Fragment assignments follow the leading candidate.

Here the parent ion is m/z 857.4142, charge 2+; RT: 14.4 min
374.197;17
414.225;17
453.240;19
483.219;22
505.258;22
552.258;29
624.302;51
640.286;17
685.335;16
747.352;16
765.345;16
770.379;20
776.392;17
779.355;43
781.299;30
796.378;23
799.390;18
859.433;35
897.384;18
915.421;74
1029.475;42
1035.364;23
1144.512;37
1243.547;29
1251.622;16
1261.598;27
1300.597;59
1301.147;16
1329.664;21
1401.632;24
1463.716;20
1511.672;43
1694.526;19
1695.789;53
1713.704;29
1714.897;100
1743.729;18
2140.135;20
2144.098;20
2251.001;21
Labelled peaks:
624.302 → y5
915.421 → y8
1029.475 → y9
1144.512 → y10
1243.547 → y11
1300.597 → y12
1401.632 → y13
765.345 → y14++
414.225 → b4
685.335 → b7
799.390 → b8
1463.716 → b14
1511.672 → y14-H2O
453.240 → b5-H2O
Putative peptide: AIQTGVDNPGHPYIMT
Match probability: 99%
PTMs: none; Formula: C75H116N20O24S; Precursor error: -3.1 ppm; Matched intensity: 40%; Bonds covered: 9 of 15; Protein: Creatine kinase B-type (Ckb, Q04447); Position in protein: 56-71; Measured neutral mass: 1712.814 Da; Residues whose order the peaks leave open: A1-I2, P9-H11, P12-I14, M15-T16

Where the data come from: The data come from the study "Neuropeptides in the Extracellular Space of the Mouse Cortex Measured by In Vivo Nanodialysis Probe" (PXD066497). Source organism: Mus musculus. Prep note: protease digestion skipped. MS instrument: timsTOF Pro.